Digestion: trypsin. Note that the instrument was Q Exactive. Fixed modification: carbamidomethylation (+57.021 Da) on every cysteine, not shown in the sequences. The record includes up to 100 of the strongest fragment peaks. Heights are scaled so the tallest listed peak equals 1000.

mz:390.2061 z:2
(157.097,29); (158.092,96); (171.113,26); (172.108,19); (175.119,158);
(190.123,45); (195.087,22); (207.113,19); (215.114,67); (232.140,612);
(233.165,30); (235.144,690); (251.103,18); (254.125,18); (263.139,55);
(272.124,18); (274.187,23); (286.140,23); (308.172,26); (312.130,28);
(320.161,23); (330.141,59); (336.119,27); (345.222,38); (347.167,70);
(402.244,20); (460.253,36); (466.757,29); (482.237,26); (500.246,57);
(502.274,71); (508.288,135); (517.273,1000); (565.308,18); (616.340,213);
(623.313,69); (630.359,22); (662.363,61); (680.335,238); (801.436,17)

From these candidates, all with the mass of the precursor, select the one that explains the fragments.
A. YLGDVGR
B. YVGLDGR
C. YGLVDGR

B = YVGLDGR. The b and y ion matches total 3 for A, 8 for B and 4 for C.

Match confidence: firm, 99%
Peak labels:
175.12 → y(1)
232.14 → y(2)
347.17 → y(3)
460.25 → y(4)
517.27 → y(5)
616.34 → y(6)
263.14 → b(2)
320.16 → b(3)
158.09 → y(1)-NH3
215.11 → y(2)-NH3
330.14 → y(3)-NH3
500.25 → y(5)-NH3
235.14 → a(2)
157.10 → VG internal
171.11 → GL internal
286.14 → GLD internal